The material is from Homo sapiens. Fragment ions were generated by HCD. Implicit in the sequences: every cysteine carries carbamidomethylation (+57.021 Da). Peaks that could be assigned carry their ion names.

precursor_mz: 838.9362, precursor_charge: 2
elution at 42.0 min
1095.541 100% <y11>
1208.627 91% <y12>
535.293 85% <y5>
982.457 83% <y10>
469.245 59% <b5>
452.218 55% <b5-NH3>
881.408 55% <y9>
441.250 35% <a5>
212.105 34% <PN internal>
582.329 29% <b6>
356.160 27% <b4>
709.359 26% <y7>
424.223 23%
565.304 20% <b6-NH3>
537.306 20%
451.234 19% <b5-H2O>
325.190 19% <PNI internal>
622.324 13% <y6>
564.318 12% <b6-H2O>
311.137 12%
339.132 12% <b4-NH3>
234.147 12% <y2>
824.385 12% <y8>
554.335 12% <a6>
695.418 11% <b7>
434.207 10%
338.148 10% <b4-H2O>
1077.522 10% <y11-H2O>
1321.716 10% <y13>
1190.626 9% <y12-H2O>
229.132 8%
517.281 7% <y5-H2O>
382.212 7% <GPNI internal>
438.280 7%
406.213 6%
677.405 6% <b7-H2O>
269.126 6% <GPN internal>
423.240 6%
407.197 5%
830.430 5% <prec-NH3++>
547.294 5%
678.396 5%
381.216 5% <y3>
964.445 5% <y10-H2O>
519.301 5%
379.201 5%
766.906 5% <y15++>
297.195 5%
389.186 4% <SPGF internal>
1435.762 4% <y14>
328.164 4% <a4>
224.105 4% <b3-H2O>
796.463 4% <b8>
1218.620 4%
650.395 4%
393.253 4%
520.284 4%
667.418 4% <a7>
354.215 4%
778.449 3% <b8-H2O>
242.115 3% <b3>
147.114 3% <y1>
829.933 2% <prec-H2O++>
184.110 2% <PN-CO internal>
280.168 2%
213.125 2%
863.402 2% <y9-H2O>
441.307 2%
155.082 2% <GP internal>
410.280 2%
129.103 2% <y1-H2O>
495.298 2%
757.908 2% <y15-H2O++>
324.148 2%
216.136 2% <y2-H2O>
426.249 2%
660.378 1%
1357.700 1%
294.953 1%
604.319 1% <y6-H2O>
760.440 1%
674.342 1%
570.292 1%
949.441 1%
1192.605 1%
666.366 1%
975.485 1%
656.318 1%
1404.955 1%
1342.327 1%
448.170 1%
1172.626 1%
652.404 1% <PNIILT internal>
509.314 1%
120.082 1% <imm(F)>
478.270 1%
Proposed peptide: SGPNIILTGDSSPGFSK (prob. 0.99)
Theoretical neutral mass: 1675.8417 Da
Mass error: +9.6 ppm
Bond coverage: 14 of 16
Protein match: CREB-regulated transcription coactivator 2 (CRTC2, Q53ET0)
Location: 613-629
Taxon: Homo sapiens
Precursor neutral mass: 1675.858 Da
Residues the ladder does not order: S1-G2, P13-G14